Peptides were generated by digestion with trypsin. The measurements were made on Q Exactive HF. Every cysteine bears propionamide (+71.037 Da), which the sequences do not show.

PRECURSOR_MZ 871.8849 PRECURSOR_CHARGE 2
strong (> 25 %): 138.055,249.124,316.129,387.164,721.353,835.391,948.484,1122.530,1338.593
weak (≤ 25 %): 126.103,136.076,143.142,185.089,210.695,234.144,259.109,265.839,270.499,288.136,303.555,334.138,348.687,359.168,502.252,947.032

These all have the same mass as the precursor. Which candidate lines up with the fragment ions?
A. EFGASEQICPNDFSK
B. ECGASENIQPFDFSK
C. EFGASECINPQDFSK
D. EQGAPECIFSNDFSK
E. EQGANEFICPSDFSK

The answer is C.

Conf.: high, 99%
What each peak is: 234.14 (y2+) | 249.12 (a2+) | 259.11 (b2-H2O+) | 288.14 (internal CI) | 316.13 (b3-H2O+) | 334.14 (b3+) | 387.16 (b4-H2O+) | 721.35 (y6+) | 835.39 (y7+) | 948.48 (y8+) | 1122.53 (y9+) | 1338.59 (y11+)